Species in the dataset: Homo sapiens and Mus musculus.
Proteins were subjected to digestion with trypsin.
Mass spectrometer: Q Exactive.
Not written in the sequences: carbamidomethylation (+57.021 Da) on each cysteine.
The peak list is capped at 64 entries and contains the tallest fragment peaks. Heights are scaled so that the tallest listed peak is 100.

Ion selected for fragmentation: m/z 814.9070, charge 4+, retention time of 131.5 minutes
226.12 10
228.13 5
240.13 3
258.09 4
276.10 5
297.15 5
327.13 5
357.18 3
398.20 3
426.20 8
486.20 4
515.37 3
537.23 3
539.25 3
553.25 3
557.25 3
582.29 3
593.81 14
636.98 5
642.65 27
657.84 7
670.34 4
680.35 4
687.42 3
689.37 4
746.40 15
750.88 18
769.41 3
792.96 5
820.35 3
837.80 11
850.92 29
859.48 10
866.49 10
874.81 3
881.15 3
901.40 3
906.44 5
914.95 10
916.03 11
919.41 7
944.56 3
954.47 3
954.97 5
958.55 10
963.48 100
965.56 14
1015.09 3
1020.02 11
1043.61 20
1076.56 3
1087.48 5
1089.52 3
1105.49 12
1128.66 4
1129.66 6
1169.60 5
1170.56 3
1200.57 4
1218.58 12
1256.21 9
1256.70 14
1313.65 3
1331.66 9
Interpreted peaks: 689.37 = y_6, 593.81 = y_11(2+), 657.84 = y_12(2+) +Q, 750.88 = y_13(2+) +W, 850.92 = y_15(2+) +AE, 914.95 = y_16(2+) +Q, 963.48 = y_17(2+) +P, 642.65 = y_17(3+), 1020.02 = y_18(2+) +L, 680.35 = y_18(3+), 1076.56 = y_19(2+) +I, 1169.60 = y_20(2+) +W, 820.35 = b_7, 919.41 = b_8 +V, 1105.49 = b_9 +W, 553.25 = b_9(2+), 1218.58 = b_10 +I, 1331.66 = b_11 +L, 906.44 = y_16-NH3(2+), 954.47 = y_17-H2O(2+), 954.97 = y_17-NH3(2+), 240.13 = b_2-H2O, 901.40 = b_8-H2O, 1087.48 = b_9-H2O, 1200.57 = b_10-H2O, 1313.65 = b_11-H2O, 226.12 = int. PQ, 297.15 = int. PQA, 426.20 = int. PQAE
Leading candidate: EKFGDQDVWILPQAEWQPGETLRGTAER
How sure: 0.90
Molecular formula: C145H218N40O46; Explained intensity: 61%; Backbone bonds with an ion: 11 of 27; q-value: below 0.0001; Protein match: Large ribosomal subunit protein mL46 (MRPL46, Q9H2W6); Location: 163-190; Neutral mass: 3255.599 Da